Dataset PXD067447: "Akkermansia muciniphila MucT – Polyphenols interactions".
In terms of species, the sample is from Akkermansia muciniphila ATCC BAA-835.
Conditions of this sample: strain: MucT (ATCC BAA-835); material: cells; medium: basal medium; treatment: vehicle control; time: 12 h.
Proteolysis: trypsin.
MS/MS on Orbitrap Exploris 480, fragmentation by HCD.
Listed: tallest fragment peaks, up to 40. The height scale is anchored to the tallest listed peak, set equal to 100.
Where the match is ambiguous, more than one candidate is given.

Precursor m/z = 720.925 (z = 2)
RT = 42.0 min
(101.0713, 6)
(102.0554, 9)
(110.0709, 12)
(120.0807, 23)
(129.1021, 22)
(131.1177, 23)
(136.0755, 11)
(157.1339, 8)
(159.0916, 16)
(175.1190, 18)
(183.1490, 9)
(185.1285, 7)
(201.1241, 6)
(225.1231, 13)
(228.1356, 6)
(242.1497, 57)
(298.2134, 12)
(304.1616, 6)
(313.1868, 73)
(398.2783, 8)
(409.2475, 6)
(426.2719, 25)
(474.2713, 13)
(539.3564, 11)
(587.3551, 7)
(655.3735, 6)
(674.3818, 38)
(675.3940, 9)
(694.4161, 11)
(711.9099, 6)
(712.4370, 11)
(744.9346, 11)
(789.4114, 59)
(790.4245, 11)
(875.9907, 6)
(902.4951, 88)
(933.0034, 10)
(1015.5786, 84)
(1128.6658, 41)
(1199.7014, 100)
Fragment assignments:
| m/z | ion |
|---|---|
| 175.1190 | y(1) |
| 304.1616 | y(2) |
| 474.2713 | y(4) |
| 587.3551 | y(5) |
| 674.3818 | y(6) |
| 789.4114 | y(7) |
| 902.4951 | y(8) |
| 1015.5786 | y(9) |
| 1128.6658 | y(10) |
| 1199.7014 | y(11) |
| 242.1497 | b(2) |
| 313.1868 | b(3) |
| 426.2719 | b(4) |
| 539.3564 | b(5) |
| 655.3735 | y(12)-H2O^2 |
| 225.1231 | b(2)-NH3 |
| 409.2475 | b(4)-NH3 |
| 398.2783 | a(4) |
| 157.1339 | int AL-CO |
| 185.1285 | int AL |
| 201.1241 | int SL |
| 298.2134 | int ALL |
| 101.0713 | imm(Q) |
| 102.0554 | imm(E) |
Peptide call: LQALLLDSLGIER, probability 0.99
Mods: none | Chemical formula: C64H113N17O20 | Intensity explained: 78% | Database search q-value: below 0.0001 | Protein match: Homoserine O-acetyltransferase (metXA, B2ULH3) | Residues: 139-151